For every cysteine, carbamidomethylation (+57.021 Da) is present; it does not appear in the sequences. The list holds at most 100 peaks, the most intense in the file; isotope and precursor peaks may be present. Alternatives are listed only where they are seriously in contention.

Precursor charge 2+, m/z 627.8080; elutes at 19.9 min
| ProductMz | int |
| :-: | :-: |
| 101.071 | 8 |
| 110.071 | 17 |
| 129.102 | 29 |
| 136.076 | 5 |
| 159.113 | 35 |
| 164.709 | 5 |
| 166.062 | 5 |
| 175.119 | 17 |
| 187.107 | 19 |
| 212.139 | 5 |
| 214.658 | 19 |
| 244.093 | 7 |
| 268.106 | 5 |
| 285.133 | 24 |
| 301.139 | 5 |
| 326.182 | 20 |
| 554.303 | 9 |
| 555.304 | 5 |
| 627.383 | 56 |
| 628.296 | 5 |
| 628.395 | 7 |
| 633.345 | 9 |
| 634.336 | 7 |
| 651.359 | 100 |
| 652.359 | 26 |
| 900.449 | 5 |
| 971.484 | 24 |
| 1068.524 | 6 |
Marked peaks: {"175.119": "y1", "554.303": "y6", "651.359": "y7", "326.182": "y7²⁺", "187.107": "b2", "634.336": "y7-NH3", "159.113": "a2", "244.093": "int QD", "101.071": "imm(Q)", "555.304": "y6 13C", "652.359": "y7 13C"}
Hits:
* SVSSQDPPGGAPR, fairly high
Chemical formula: C51H83N17O20; Calculated monoisotopic mass: 1253.6000 Da; Precursor mass error: +1.1 ppm; Bond coverage: 4 of 12; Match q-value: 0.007; Protein's organism: Dreissena polymorpha; Order not fixed by the main ion series: S1-V2, S3-D6, P8-P12

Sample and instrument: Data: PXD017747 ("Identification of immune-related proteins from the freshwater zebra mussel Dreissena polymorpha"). Sample species: Dreissena polymorpha. The proteins underwent trypsin digestion. The instrument in this experiment was Q Exactive HF.